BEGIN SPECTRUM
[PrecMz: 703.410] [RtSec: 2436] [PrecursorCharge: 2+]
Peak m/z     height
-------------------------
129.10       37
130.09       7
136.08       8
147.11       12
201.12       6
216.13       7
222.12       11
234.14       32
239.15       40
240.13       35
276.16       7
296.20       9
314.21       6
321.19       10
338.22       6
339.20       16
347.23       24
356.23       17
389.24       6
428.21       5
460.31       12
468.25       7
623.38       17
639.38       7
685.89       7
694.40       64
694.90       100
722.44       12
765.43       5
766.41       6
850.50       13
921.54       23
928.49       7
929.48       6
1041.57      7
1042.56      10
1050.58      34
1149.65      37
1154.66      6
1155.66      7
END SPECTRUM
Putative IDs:
1. QKVEAQVYILSK, probability 99%
Modified residues: none; Elemental formula: C64H108N16O19; Calculated monoisotopic mass: 1404.7977 Da; Backbone bonds with an ion: 11 of 11; Taxon: Homo sapiens; Order taken from the database: none
Assignments: 129.10 -> y1-H2O | 130.09 -> y1-NH3 | 136.08 -> imm(Y) | 147.11 -> y1 | 201.12 -> LS internal | 216.13 -> y2-H2O | 234.14 -> y2 | 239.15 -> b2-H2O | 240.13 -> b2-NH3 | 296.20 -> ILS-H2O internal | 314.21 -> ILS internal | 338.22 -> b3-H2O | 339.20 -> b3-NH3 | 347.23 -> y3 | 356.23 -> b3 | 428.21 -> VEAQ internal | 460.31 -> y4 | 468.25 -> b4-NH3 | 623.38 -> y5 | 639.38 -> y11(2+) | 694.40 -> prec-H2O(2+) | 694.90 -> prec-NH3(2+) | 722.44 -> y6 | 765.43 -> b7-H2O | 766.41 -> b7-NH3 | 850.50 -> y7 | 921.54 -> y8 | 928.49 -> b8-H2O | 929.48 -> b8-NH3 | 1041.57 -> b9-H2O | 1042.56 -> b9-NH3 | 1050.58 -> y9 | 1149.65 -> y10 | 1154.66 -> b10-H2O

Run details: Sample: Homo sapiens. Acquired with HCD fragmentation.